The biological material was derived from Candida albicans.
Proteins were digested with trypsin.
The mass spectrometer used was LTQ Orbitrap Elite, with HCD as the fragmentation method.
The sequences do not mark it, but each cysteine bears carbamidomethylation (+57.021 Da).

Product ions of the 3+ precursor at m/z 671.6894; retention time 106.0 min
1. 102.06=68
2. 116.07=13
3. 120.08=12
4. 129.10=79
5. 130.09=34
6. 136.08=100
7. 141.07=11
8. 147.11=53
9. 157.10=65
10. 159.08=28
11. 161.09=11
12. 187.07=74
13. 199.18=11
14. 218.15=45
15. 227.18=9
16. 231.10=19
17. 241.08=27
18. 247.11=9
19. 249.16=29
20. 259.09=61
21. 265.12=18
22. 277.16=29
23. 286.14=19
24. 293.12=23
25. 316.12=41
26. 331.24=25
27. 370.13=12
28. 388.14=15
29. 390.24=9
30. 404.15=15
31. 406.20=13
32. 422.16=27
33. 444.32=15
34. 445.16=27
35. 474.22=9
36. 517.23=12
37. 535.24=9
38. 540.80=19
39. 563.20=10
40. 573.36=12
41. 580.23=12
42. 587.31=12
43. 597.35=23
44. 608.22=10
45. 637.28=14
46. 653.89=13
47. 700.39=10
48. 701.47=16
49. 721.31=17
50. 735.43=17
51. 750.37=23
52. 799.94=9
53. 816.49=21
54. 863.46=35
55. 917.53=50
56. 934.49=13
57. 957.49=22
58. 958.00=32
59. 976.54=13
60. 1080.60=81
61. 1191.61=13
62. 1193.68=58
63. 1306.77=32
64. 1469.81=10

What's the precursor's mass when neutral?
The value is 2012.046 Da, the product of (m/z − 1.00728) and 3.

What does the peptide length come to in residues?
17 residues in total.

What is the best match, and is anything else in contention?
VGEEEYLLYTDKEILAK
Confidence: confident, 99%

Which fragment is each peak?
imm Y: 136.08
y9: 1080.60
a2: 129.10
internal-GE: 187.07
imm E: 102.06
b2: 157.10
internal-EE: 259.09
y10: 1193.68
y1: 147.11
y8: 917.53
y2: 218.15
internal-GEE: 316.12
y1-NH3: 130.09
y16^2+ isotope: 958.00
y11: 1306.77
internal-YL-CO: 249.16
internal-YL: 277.16
internal-GE-CO: 159.08
internal-EEY: 422.16
internal-EE-H2O: 241.08
internal-GEEE: 445.16
y3: 331.24
internal-EY: 293.12
y10^2+: 597.35
y16^2+: 957.49
y7: 816.49
y9^2+: 540.80
internal-EE-CO: 231.10
b3: 286.14
internal-YT: 265.12
y12^2+: 735.43
y6: 701.47
internal-EEE: 388.14
internal-EEY-H2O: 404.15
y4: 444.32
y11^2+: 653.89
internal-EYL: 406.20
y5: 573.36
internal-EEE-H2O: 370.13
internal-LL-CO: 199.18
y13^2+: 799.94
internal-LL: 227.18
internal-TDKE: 474.22
internal-YT-H2O: 247.11
internal-YLL: 390.24
internal-EEYL: 535.24

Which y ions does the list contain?
y1, y2, y3, y4, y5, y6, y7, y8, y9, y10, y11, y12, y13 and y16.

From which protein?
10 kDa heat shock protein, mitochondrial (CAALFM_C114090WA, A0A1D8PFU8), residues 86 to 102.

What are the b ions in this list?
b2 and b3.

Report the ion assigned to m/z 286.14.
m/z 286.14 = b3; the first 3 residues (VGE), charge 1+.